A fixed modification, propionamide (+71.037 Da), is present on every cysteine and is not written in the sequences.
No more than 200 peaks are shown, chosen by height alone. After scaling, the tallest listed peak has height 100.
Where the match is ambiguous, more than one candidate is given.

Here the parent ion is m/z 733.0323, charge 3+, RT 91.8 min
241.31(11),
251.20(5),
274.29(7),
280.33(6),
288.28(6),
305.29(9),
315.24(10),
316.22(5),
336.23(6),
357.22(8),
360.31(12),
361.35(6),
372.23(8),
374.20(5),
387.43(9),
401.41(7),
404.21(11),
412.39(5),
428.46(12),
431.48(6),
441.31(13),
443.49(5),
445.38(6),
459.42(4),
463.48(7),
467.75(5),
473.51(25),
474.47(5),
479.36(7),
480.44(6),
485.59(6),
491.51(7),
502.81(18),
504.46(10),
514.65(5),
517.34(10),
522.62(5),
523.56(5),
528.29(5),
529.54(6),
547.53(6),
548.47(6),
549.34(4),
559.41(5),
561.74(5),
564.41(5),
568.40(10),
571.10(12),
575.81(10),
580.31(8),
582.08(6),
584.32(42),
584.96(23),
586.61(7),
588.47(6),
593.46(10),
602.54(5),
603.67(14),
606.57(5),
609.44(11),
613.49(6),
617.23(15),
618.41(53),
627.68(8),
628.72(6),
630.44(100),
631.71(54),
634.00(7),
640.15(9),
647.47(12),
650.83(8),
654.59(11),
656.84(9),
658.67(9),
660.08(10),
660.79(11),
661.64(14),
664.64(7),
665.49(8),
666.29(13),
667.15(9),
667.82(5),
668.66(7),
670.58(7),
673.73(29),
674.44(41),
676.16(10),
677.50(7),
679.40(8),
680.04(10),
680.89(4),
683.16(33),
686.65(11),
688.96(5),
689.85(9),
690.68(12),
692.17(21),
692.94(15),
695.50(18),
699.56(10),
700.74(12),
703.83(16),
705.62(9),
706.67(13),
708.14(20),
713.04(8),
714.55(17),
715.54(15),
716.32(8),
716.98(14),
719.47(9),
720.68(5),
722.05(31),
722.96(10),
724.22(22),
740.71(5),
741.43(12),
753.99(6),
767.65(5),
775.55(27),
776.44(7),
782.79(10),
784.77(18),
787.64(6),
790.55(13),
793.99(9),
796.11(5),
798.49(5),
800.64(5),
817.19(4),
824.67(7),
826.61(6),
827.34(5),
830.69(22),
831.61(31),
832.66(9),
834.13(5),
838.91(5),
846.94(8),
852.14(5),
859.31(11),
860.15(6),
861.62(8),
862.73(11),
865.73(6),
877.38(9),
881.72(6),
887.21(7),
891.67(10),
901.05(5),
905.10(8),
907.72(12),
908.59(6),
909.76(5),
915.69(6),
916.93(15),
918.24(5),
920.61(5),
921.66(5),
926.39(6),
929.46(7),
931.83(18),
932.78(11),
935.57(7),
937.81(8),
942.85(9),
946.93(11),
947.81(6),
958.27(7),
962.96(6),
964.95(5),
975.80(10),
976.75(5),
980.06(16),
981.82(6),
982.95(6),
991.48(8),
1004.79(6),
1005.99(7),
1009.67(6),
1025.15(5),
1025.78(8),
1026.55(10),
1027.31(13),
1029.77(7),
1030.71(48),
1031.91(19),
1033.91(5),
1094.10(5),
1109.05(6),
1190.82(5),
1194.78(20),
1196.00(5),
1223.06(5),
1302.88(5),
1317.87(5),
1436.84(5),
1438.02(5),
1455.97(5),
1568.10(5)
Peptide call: FAQEALGDVVYCSLPEVGTK
Match confidence: 0.99
Elemental formula: C98H153N23O32S
Calculated monoisotopic mass: 2196.0773 Da
Precursor error: -1.0 ppm
Explained intensity: 18%
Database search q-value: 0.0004
Observed mass: 2196.075 Da
Order not shown by the fragments: A2-E4, L6-D8, S13-L14, P15-V17, T19-K20
Labelled peaks: 305.29: y3; 387.43: y4-17; 547.53: b5; 584.32: y10^2+; 630.44: y6; 674.44: y12-18^2+; 683.16: y12^2+; 699.56: b7-18; 784.77: b14^2+; 830.69: y8; 861.62: y16^2+; 975.80: b18^2+; 1004.79: y9; 1025.78: y19^2+; 1030.71: b10; 1031.91: b10 isotope

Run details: Taxon: Homo sapiens. The peptides come from proteins digested with trypsin. How were the spectra acquired? On LTQ Orbitrap Velos, using CID. MS2 resolution: low (0.5 m/z tolerance).